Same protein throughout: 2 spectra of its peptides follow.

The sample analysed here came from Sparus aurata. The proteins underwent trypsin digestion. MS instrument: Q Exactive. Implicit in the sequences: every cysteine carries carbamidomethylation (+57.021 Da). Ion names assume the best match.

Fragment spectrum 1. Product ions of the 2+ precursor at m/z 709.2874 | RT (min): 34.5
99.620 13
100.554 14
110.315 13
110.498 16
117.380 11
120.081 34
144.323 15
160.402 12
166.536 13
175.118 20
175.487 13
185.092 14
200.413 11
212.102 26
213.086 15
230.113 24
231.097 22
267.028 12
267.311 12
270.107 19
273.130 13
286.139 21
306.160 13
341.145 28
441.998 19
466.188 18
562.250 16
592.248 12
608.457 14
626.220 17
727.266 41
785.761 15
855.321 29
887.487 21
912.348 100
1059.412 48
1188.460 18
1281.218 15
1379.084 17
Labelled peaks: 120.081 imm F, 175.118 y1, 212.102 b3-18, 213.086 int. TE-18, 230.113 b3, 231.097 int. TE, 306.160 y2, 341.145 b4-18, 466.188 y3, 626.220 y4, 727.266 y5, 855.321 y6, 912.348 y7, 1059.412 y8, 1188.460 y9
Possible sequences:
* AGTEFGQTCCMR, confident

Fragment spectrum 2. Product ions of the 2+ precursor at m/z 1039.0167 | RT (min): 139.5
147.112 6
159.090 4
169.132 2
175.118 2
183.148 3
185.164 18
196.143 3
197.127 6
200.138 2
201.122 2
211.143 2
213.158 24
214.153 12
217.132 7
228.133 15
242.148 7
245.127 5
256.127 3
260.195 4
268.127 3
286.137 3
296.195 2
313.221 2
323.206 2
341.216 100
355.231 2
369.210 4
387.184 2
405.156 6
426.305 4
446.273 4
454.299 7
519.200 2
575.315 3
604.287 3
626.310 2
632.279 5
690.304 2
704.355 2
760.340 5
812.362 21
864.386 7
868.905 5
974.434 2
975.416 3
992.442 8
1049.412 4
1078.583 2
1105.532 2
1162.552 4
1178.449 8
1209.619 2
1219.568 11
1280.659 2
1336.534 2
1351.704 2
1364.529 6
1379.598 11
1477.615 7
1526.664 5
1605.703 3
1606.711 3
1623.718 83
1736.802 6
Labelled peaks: 147.112 y1, 159.090 imm W, 183.148 int. IP-28, 185.164 a2, 200.138 int. VQ-28, 211.143 int. IP, 213.158 b2, 214.153 int. QI-28, 217.132 int. PF-28, 228.133 int. VQ, 242.148 int. QI, 245.127 int. PF, 260.195 y2, 313.221 a3, 323.206 b3-18, 341.216 b3, 405.156 int. PFC, 426.305 a4, 446.273 y3, 454.299 b4, 519.200 int. PFCGG, 575.315 y4, 632.279 int. PFCGGI, 690.304 y11^2, 704.355 y5, 812.362 y13^2, 864.386 y6, 868.905 y14^2, 974.434 y7-18, 975.416 y7-17, 992.442 y7, 1105.532 y8, 1162.552 y9, 1219.568 y10, 1379.598 y11, 1526.664 y12, 1605.703 y13-18, 1606.711 y13-18 M+1, 1623.718 y13, 1736.802 y14
Possible sequences:
* IVQIPFCGGIQCEEWIK, confident

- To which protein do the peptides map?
  Bifunctional glutamate/proline--tRNA ligase (EPRS1, A0A671YUF6).